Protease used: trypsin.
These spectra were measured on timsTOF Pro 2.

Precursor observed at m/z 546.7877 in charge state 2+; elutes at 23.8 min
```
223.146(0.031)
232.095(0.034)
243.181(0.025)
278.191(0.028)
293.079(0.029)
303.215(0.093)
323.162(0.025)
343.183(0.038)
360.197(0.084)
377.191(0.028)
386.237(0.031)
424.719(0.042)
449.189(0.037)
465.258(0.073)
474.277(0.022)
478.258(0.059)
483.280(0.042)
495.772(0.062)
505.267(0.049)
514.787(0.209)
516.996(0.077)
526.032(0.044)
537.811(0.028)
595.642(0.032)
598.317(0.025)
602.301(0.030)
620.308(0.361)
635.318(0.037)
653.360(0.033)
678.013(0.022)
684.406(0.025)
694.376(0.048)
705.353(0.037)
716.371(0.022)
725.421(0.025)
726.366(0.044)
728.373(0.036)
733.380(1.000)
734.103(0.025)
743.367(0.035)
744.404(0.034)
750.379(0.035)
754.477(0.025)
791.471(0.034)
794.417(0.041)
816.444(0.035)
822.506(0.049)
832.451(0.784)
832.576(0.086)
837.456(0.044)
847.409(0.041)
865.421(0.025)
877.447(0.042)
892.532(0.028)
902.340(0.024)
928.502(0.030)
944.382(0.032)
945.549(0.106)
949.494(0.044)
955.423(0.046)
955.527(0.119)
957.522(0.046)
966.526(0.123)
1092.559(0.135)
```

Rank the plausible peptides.
1. M[+15.9949]LVLDSDKR: near certain, 99%

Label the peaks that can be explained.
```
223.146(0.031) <none>
232.095(0.034) <none>
243.181(0.025) <none>
278.191(0.028) <none>
293.079(0.029) <none>
303.215(0.093) <y2>
323.162(0.025) <none>
343.183(0.038) <none>
360.197(0.084) <b3>
377.191(0.028) <none>
386.237(0.031) <none>
424.719(0.042) <none>
449.189(0.037) <none>
465.258(0.073) <none>
474.277(0.022) <none>
478.258(0.059) <none>
483.280(0.042) <none>
495.772(0.062) <none>
505.267(0.049) <y4>
514.787(0.209) <none>
516.996(0.077) <none>
526.032(0.044) <none>
537.811(0.028) <none>
595.642(0.032) <none>
598.317(0.025) <none>
602.301(0.030) <y5-H2O>
620.308(0.361) <y5>
635.318(0.037) <none>
653.360(0.033) <none>
678.013(0.022) <none>
684.406(0.025) <none>
694.376(0.048) <none>
705.353(0.037) <none>
716.371(0.022) <y6-NH3>
725.421(0.025) <none>
726.366(0.044) <b7-CH4SO>
728.373(0.036) <none>
733.380(1.000) <y6>
734.103(0.025) <none>
743.367(0.035) <none>
744.404(0.034) <none>
750.379(0.035) <none>
754.477(0.025) <none>
791.471(0.034) <none>
794.417(0.041) <none>
816.444(0.035) <none>
822.506(0.049) <none>
832.451(0.784) <y7>
832.576(0.086) <none>
837.456(0.044) <none>
847.409(0.041) <none>
865.421(0.025) <none>
877.447(0.042) <none>
892.532(0.028) <none>
902.340(0.024) <none>
928.502(0.030) <y8-NH3>
944.382(0.032) <none>
945.549(0.106) <y8>
949.494(0.044) <none>
955.423(0.046) <none>
955.527(0.119) <none>
957.522(0.046) <none>
966.526(0.123) <none>
1092.559(0.135) <none>
```